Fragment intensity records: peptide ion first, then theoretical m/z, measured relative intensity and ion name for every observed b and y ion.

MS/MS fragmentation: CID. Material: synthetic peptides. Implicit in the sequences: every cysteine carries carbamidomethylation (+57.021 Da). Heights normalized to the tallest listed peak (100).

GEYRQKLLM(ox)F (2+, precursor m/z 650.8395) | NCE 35
313.122 21 y_2
426.206 10 y_3
438.240 6 b_7 2+
476.276 2 y_7 2+
494.782 22 b_8 2+
506.236 9 b_4
539.290 5 y_4
557.807 100 y_8 2+
568.300 24 b_9 2+
622.329 1 y_9 2+
634.294 9 b_5
667.385 2 y_5
762.389 25 b_6
795.443 2 y_6
875.473 30 b_7
951.544 1 y_7
988.557 40 b_8

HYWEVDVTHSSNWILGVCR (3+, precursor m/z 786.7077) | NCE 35
301.130 23 b_2
335.150 8 y_2
358.164 9 b_5 2+
359.207 4 y_6 2+
415.677 6 b_6 2+
434.218 5 y_3
452.247 4 y_7 2+
465.211 2 b_7 2+
487.209 10 b_3
491.239 23 y_4
509.269 4 y_8 2+
515.735 2 b_8 2+
552.785 5 y_9 2+
584.265 25 b_9 2+
596.301 5 y_10 2+
604.324 26 y_5
616.251 12 b_4
627.781 14 b_10 2+
664.830 12 y_11 2+
671.297 14 b_11 2+
715.320 25 b_5
717.408 21 y_6
728.318 26 b_12 2+
764.888 27 y_13 2+
821.358 21 b_13 2+
822.402 12 y_14 2+
830.347 15 b_6
871.936 11 y_15 2+
877.900 19 b_14 2+
903.487 8 y_7
929.415 6 b_7
934.442 21 b_15 2+
936.457 15 y_16 2+
962.952 7 b_16 2+
1012.487 17 b_17 2+
1017.530 14 y_8
1029.497 100 y_17 2+
1030.463 47 b_8
1092.502 6 b_18 2+
1104.562 17 y_9
1111.028 38 y_18 2+
1167.522 7 b_9
1191.594 17 y_10
1254.554 3 b_10
1328.653 11 y_11
1341.586 2 b_11
1429.700 2 y_12
1455.629 1 b_12

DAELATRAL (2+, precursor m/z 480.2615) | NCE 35
187.071 14 b_2
203.139 30 y_2
316.114 41 b_3
359.240 20 y_3
379.196 25 b_7 2+
387.229 18 y_7 2+
414.714 52 b_8 2+
429.198 56 b_4
460.288 66 y_4
500.235 46 b_5
531.325 100 y_5
601.283 14 b_6
644.409 50 y_6
757.384 67 b_7
773.452 10 y_7
828.421 56 b_8

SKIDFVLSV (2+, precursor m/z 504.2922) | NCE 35
205.118 55 y_2
216.134 11 b_2
318.202 43 y_3
329.218 4 b_3
402.237 12 b_7 2+
417.271 24 y_4
444.245 22 b_4
445.753 35 b_8 2+
460.776 5 y_8 2+
564.339 17 y_5
591.314 32 b_5
679.366 5 y_6
690.382 80 b_6
792.450 15 y_7
803.466 100 b_7
890.498 36 b_8

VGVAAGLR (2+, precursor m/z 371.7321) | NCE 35
157.097 15 b_2
175.119 6 y_1
244.153 2 y_5 2+
256.166 32 b_3
288.203 7 y_2
293.687 38 y_6 2+
322.198 4 y_7 2+
327.203 25 b_4
345.224 50 y_3
398.240 27 b_5
416.262 60 y_4
455.261 2 b_6
487.299 100 y_5
568.345 3 b_7
586.367 28 y_6
643.389 33 y_7

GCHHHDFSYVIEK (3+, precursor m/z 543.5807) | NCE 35
218.059 10 b_2
246.592 22 b_4 2+
276.155 12 y_2
315.122 24 b_5 2+
326.189 24 y_5 2+
355.118 16 b_3
369.705 2 y_6 2+
372.635 100 b_6 2+
389.239 19 y_3
446.169 45 b_7 2+
488.308 22 y_4
489.685 31 b_8 2+
492.177 31 b_4
500.753 9 y_8 2+
569.282 64 y_9 2+
571.217 40 b_9 2+
620.751 97 b_10 2+
629.236 17 b_5
637.812 81 y_10 2+
651.371 83 y_5
677.293 69 b_11 2+
706.341 97 y_11 2+
738.403 62 y_6
741.815 72 b_12 2+
744.263 5 b_6
885.472 66 y_7
891.331 7 b_7
1000.499 24 y_8
1137.557 17 y_9
1141.427 5 b_9